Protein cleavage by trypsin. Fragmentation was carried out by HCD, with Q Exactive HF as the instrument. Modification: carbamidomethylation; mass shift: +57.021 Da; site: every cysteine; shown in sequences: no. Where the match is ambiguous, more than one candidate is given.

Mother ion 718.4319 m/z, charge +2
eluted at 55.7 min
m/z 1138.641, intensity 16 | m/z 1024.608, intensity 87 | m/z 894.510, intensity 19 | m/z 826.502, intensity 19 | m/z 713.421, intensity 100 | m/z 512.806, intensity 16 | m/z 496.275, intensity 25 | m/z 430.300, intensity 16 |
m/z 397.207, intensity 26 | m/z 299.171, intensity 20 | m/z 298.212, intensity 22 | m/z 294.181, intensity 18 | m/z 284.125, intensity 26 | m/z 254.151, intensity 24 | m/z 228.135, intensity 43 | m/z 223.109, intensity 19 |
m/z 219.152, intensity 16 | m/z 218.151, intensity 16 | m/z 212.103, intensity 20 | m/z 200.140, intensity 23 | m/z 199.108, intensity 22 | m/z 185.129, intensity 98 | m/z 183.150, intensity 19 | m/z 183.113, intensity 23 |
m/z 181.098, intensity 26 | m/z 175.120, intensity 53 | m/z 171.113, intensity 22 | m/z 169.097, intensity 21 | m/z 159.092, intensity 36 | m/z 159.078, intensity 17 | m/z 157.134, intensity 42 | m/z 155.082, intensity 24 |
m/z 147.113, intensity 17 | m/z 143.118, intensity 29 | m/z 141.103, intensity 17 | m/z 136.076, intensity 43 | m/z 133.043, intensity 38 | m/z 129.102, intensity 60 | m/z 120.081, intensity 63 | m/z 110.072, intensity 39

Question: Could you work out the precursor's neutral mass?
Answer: Taking the proton mass 1.00728 off the m/z and then multiplying by 2 gives 1434.849 Da.

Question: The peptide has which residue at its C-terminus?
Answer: The residue is lysine (K).

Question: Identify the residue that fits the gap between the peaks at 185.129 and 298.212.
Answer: For a gap of 113.083, the match is leucine or isoleucine (L/I), with residue mass 113.084.

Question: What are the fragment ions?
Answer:
129.102: y1-H2O+
147.113: y1+
157.134: a2+
185.129: b2+
200.140: y2-H2O+
218.151: y2+
284.125: internal-PAD
298.212: b3+
299.171: internal-ALN
397.207: internal-LPAD
430.300: y4+
496.275: internal-PADLV
512.806: y10++
713.421: y7+
826.502: y8+
1024.608: y10+
1138.641: y11+

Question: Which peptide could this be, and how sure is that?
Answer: LALNPTLPADLVAK
How sure: very strong